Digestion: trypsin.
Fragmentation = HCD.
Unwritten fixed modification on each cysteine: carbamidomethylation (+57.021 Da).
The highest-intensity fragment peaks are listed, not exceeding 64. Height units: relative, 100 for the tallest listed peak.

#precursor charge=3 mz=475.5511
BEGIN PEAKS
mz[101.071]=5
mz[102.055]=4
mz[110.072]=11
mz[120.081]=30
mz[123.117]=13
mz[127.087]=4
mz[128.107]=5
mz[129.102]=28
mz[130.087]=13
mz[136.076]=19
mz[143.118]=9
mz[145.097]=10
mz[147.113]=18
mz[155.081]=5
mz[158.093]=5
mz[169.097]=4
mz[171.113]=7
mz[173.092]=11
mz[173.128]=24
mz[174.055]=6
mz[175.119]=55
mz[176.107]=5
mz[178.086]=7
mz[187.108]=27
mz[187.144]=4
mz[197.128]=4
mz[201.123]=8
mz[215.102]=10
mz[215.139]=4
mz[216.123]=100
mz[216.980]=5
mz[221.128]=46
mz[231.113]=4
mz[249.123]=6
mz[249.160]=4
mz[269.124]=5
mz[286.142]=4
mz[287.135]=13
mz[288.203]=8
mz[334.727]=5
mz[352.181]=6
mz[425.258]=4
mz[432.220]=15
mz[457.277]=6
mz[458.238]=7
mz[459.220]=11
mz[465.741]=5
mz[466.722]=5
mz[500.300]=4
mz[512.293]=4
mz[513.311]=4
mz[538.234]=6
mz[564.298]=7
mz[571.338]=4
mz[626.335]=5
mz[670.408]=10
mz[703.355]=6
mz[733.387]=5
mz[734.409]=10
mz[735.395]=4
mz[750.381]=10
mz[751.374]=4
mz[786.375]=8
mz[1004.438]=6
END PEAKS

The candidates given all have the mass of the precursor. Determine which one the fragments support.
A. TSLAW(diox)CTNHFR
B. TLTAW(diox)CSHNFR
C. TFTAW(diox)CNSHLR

Best fit: C
Matched b and y ions stand at 1 for A, 2 for B and 9 for C.

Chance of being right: 0.90
Fragment assignments:
m/z 110.072: immonium H
m/z 120.081: immonium F
m/z 158.093: y1-17
m/z 175.119: y1
m/z 221.128: a2
m/z 231.113: b2-18
m/z 249.123: b2
m/z 288.203: y2
m/z 425.258: y3
m/z 512.293: y4
m/z 538.234: y8^2
m/z 626.335: y5
m/z 786.375: y6
m/z 1004.438: y7